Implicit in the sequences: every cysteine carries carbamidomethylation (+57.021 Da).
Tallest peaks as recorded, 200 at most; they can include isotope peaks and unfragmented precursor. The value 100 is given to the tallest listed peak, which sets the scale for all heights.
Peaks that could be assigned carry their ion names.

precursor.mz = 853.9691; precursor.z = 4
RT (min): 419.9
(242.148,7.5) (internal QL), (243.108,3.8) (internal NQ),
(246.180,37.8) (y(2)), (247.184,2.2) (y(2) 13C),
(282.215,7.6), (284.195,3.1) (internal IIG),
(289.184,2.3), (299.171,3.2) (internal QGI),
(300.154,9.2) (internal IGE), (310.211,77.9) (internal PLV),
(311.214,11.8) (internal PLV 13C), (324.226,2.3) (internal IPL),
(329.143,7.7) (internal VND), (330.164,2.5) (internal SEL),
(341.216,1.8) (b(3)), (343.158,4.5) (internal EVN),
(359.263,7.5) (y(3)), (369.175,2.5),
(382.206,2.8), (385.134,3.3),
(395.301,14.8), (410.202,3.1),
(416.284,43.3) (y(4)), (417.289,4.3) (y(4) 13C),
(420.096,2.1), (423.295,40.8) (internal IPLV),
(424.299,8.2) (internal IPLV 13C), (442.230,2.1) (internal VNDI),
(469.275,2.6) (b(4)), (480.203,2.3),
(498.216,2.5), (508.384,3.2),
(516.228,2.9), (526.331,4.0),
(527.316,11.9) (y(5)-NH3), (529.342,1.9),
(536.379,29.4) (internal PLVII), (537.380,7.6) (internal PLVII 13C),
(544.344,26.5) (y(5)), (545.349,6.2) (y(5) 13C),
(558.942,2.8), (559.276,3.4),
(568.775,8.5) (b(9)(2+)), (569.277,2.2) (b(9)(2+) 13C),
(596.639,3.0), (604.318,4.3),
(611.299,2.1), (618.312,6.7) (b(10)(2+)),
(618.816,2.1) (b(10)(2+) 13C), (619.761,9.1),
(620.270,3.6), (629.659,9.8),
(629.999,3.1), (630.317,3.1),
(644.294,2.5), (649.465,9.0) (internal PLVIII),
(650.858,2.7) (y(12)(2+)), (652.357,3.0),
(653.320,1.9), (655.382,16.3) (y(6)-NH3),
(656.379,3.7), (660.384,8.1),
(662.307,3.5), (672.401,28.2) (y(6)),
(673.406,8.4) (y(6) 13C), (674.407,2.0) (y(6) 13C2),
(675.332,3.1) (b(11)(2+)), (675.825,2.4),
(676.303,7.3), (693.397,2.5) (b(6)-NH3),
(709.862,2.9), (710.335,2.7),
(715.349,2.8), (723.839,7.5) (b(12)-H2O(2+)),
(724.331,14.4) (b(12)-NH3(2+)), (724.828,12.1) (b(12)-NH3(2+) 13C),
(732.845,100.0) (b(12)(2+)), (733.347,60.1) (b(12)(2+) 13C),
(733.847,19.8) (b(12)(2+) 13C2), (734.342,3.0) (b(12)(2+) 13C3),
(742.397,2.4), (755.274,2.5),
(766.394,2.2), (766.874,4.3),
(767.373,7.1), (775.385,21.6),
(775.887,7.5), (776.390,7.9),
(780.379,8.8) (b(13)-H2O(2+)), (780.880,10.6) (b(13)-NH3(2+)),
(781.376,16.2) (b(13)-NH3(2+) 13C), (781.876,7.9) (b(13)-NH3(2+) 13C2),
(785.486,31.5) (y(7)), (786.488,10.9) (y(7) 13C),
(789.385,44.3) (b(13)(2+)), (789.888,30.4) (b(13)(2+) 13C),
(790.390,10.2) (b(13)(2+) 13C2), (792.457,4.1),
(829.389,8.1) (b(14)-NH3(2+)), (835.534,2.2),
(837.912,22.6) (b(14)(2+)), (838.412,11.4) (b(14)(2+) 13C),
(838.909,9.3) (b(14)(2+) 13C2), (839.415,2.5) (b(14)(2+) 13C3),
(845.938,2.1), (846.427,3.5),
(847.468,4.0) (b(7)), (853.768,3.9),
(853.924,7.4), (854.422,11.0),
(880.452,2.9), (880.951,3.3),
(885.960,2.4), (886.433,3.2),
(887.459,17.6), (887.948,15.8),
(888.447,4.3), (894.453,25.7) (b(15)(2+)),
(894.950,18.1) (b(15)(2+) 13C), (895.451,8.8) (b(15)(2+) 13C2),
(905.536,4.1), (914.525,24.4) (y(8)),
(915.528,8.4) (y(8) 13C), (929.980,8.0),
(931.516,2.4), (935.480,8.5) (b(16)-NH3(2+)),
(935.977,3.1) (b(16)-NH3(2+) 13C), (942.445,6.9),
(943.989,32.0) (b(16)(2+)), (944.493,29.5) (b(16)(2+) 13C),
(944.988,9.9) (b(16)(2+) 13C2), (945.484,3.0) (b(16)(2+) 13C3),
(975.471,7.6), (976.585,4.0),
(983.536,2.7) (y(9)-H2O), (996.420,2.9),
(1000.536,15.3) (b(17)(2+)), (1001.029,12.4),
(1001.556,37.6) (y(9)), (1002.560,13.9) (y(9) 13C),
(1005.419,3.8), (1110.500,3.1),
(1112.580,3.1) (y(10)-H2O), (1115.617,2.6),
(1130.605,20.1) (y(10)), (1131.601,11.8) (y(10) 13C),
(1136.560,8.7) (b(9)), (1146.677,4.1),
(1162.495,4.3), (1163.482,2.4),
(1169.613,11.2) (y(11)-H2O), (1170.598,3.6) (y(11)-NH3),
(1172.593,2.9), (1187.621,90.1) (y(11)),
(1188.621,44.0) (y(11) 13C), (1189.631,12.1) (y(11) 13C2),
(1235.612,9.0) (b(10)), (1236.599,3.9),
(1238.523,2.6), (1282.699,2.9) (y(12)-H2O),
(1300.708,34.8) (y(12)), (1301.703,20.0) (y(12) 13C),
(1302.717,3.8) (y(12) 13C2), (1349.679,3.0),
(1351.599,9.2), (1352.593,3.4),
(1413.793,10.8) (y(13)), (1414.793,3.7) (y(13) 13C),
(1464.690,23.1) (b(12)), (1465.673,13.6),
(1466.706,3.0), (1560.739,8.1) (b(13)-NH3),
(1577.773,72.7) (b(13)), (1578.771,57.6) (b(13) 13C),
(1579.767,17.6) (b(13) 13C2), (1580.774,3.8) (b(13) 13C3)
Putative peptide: LLNQLQHCEVNDIPLVIIIGESELQQGIVK (confident)
Modifications: only the fixed ones
Precursor mass error: +1.1 ppm
Explained intensity: 81%
Bonds covered: 23 of 29
Residues the ladder does not order: L1-N3, L5-H7, C8-E9, V29-K30

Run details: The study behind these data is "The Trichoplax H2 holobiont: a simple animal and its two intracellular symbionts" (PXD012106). Sample source (organism): Trichoplax sp. H2. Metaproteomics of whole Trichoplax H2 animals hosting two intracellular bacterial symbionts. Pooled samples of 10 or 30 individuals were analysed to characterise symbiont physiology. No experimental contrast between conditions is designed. Sample details: material: whole animals. Digestion: trypsin. Recorded with HCD fragmentation (instrument: Q Exactive).